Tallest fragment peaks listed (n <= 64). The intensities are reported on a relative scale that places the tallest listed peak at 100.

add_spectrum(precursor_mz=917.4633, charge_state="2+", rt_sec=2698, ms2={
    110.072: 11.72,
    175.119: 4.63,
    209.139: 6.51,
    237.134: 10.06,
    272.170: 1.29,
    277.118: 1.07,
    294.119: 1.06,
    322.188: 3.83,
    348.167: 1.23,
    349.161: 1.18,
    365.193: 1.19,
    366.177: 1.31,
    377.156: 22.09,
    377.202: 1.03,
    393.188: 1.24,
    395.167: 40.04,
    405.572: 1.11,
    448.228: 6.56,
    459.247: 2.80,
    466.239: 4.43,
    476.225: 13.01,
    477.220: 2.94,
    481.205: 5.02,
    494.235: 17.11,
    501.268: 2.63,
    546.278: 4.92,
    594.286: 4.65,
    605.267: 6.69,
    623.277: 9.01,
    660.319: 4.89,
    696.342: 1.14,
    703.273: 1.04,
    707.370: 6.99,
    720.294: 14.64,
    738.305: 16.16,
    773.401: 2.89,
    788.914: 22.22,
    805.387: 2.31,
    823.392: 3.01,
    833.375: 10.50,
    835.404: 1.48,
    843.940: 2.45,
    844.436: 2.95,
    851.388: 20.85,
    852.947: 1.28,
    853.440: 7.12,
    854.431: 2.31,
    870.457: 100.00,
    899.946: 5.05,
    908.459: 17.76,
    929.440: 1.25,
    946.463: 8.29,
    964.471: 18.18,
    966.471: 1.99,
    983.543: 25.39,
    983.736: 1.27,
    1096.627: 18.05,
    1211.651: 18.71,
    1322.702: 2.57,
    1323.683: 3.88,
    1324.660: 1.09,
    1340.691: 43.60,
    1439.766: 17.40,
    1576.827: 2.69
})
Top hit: EQHVQ[Deamidated]DIIPINSHFR
Estimated probability: 0.99
Modifications: deamidation on Q5
Calculated mass: 1832.9169 Da
Error: -2.7 ppm
Matched intensity: 89%
Bonds covered: 14 of 14
Organism: Homo sapiens
Neutral mass: 1832.912 Da
Peak assignments: [(110.072, "H immonium"), (175.119, "y1"), (209.139, "HV-CO internal"), (237.134, "HV internal"), (322.188, "y2"), (365.193, "QHV internal"), (366.177, "HVQ[Deamidated] internal"), (377.156, "b3-H2O"), (395.167, "b3"), (459.247, "y3"), (466.239, "a4"), (476.225, "b4-H2O"), (481.205, "HVQ[Deamidated]D internal"), (494.235, "b4"), (546.278, "y4"), (605.267, "b5-H2O"), (623.277, "b5"), (660.319, "y5"), (696.342, "PINSHF internal"), (720.294, "b6-H2O"), (738.305, "b6"), (773.401, "y6"), (788.914, "y13++"), (823.392, "a7"), (833.375, "b7-H2O"), (843.940, "y14-H2O++"), (844.436, "y14-NH3++"), (851.388, "b7"), (852.947, "y14++"), (870.457, "y7"), (908.459, "p-H2O++"), (946.463, "b8-H2O"), (964.471, "b8"), (983.543, "y8"), (1096.627, "y9"), (1211.651, "y10"), (1340.691, "y11"), (1439.766, "y12"), (1576.827, "y13")]

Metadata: This one is from Homo sapiens. The sample was digested using trypsin. Fragment ions were generated by HCD.